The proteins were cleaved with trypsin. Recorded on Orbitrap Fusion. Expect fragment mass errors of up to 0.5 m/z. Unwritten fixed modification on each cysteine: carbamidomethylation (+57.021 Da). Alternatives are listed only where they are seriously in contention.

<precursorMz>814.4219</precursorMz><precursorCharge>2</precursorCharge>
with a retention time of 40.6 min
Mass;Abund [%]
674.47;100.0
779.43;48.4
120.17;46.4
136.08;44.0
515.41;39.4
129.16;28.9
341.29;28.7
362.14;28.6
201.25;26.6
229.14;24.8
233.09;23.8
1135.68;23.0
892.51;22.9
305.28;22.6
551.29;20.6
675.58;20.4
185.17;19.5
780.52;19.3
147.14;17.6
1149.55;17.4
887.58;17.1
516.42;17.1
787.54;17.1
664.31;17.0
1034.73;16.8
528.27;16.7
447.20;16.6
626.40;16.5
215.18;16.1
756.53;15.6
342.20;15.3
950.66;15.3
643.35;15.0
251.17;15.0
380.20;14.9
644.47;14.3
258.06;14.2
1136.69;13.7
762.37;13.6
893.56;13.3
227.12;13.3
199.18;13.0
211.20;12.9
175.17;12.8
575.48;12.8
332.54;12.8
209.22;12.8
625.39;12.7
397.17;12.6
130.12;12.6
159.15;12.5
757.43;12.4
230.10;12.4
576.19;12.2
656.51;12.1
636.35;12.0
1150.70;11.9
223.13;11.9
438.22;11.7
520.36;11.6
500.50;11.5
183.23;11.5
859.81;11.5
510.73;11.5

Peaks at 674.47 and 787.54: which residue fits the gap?
Subtraction gives 113.07, which matches the residue mass of leucine or isoleucine (L/I) (113.08).

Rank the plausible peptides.
YSEIGQYIPGPLYK (confident)

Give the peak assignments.
- y1-H2O, 129.16
- y1, 147.14
- a2, 223.13
- b2-H2O, 233.09
- b2, 251.17
- b3-H2O, 362.14
- b3, 380.20
- y4, 520.36
- y6-H2O, 656.51
- y6, 674.47
- y6 M+1, 675.58
- y7, 787.54
- y8, 950.66
- y10, 1135.68
- y10 M+1, 1136.69

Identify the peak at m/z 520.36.
The m/z 520.36 peak is y4, meaning the last 4 residues (PLYK), charge 1+.

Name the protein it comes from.
Flagellar biosynthetic protein FlhB (flhB, P57334), residues 325 to 338.

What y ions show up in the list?
y1, y4, y6, y7, y8 and y10.

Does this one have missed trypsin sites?
Zero missed sites.